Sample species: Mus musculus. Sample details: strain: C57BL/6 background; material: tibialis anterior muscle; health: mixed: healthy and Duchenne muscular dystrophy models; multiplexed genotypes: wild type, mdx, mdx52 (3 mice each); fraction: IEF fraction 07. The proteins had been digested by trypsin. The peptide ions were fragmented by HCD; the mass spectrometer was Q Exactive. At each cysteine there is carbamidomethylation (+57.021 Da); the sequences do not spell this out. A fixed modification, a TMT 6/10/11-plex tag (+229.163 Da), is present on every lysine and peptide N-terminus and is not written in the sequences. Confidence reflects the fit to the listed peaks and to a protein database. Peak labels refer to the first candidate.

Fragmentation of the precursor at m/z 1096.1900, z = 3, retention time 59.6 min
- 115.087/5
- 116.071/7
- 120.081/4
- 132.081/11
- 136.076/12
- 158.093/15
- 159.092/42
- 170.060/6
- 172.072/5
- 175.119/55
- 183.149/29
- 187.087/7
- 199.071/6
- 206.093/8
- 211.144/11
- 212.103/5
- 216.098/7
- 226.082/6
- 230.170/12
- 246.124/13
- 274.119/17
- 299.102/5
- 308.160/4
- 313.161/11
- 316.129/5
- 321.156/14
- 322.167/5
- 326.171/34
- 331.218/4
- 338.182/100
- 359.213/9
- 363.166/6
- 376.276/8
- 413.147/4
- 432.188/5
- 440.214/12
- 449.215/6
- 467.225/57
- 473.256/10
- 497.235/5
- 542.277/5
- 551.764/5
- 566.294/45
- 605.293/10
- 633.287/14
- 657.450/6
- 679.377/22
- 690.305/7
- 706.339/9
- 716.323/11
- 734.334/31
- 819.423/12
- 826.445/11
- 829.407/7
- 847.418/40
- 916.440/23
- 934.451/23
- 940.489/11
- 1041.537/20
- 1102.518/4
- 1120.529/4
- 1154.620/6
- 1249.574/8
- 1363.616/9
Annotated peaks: [(175.119, "y1"), (338.182, "y2"), (467.225, "y3"), (566.294, "y4"), (679.377, "y5"), (826.445, "y6"), (940.489, "y7"), (1041.537, "y8"), (1154.620, "y9"), (359.213, "b1"), (473.256, "b2"), (633.287, "b3"), (734.334, "b4"), (847.418, "b5"), (934.451, "b6"), (1120.529, "b7"), (1249.574, "b8"), (1363.616, "b9"), (158.093, "y1-NH3"), (321.156, "y2-NH3"), (449.215, "y3-H2O"), (716.323, "b4-H2O"), (829.407, "b5-H2O"), (916.440, "b6-H2O"), (1102.518, "b7-H2O"), (331.218, "a1"), (605.293, "a3"), (706.339, "a4"), (819.423, "a5"), (172.072, "internal-NG"), (183.149, "internal-PL-CO"), (211.144, "internal-PL"), (212.103, "internal-NP"), (216.098, "internal-TN"), (246.124, "internal-SW-CO"), (274.119, "internal-SW"), (316.129, "internal-WE"), (326.171, "internal-PLD"), (363.166, "internal-TNF"), (440.214, "internal-NPLD"), (497.235, "internal-PLDNG"), (120.081, "Imm-F"), (136.076, "Imm-Y"), (159.092, "Imm-W"), (230.170, "cleaved tag")]
Proposed sequence: ENCTISWENPLDNGGSEITNFIVEYR, 99%
Modifications: only the fixed ones
Precursor mass error: +0.9 ppm
Backbone bonds with an ion: 18 of 25
Observed mass: 3285.548 Da
Residues the ladder does not order: P10-E17